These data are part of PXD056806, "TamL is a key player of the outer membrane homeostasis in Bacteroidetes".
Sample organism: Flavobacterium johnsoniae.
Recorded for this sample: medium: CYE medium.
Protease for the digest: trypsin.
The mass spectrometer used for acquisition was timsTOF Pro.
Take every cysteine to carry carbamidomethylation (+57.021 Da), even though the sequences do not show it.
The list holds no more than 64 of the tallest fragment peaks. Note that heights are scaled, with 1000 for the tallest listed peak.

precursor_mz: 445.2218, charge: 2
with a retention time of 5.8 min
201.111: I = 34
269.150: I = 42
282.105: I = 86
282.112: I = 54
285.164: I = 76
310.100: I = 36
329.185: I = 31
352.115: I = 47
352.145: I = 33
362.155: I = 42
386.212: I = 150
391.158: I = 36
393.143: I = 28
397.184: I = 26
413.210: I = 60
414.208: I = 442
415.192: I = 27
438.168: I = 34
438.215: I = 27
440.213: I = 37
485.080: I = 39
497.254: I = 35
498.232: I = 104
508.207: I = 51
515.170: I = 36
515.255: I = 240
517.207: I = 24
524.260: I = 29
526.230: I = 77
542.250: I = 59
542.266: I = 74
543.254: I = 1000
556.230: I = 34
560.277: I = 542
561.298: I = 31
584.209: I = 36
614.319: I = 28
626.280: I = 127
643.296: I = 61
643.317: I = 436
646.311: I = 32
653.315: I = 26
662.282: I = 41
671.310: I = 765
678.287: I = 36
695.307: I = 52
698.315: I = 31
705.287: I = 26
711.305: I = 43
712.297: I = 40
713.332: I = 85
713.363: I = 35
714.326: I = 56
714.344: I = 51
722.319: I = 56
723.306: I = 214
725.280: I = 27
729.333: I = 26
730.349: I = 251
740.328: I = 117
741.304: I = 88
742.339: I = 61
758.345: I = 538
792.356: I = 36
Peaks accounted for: 285.164 is b2; 414.208 is b3; 543.254 is b4; 671.310 is b5; 758.345 is b6; 329.185 is y3-H2O; 397.184 is b3-NH3; 526.230 is b4-NH3; 740.328 is b6-H2O; 741.304 is b6-NH3; 386.212 is a3; 515.255 is a4; 643.317 is a5; 730.349 is a6
Best match: RQEEQSI 0.98
Modified residues: none
Bonds covered: 5 of 6
Protein match: Uncharacterized protein (SAMN05444388_102342, A0A1M6X823)